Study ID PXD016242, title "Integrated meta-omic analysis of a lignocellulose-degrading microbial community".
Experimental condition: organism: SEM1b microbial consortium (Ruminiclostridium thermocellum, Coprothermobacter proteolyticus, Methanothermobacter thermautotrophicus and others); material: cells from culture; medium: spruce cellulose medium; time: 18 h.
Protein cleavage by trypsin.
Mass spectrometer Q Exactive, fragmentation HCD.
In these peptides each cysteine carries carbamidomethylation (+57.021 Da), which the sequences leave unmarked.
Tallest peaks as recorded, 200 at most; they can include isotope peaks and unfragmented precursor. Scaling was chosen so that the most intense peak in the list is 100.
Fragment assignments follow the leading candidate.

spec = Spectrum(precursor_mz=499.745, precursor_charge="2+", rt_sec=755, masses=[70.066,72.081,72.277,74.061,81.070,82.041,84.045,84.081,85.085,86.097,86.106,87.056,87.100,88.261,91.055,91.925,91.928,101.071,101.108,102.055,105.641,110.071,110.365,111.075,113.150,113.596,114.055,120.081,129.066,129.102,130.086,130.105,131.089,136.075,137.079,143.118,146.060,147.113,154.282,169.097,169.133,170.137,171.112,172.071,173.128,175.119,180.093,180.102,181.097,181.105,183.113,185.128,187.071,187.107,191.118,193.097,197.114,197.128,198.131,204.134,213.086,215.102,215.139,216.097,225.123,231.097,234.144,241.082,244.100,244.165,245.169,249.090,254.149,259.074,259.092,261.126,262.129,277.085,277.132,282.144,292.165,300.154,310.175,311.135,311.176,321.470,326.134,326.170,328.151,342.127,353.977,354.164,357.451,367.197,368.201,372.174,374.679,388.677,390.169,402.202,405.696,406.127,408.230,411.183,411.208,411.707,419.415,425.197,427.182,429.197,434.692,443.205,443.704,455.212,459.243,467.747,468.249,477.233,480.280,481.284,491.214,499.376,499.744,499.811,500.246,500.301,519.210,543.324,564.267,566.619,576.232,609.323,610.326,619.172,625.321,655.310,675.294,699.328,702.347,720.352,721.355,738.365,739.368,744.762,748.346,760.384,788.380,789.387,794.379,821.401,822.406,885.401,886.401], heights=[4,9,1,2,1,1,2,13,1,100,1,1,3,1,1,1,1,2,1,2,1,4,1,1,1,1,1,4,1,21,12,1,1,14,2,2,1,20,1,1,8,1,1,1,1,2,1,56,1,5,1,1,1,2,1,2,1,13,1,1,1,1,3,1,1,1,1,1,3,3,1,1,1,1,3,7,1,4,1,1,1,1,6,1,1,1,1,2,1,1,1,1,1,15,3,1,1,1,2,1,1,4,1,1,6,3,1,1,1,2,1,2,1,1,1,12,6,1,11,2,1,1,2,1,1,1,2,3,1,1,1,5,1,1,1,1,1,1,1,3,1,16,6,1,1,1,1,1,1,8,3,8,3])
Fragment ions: none
Possible sequences: unassigned
Precursor neutral mass: 997.475 Da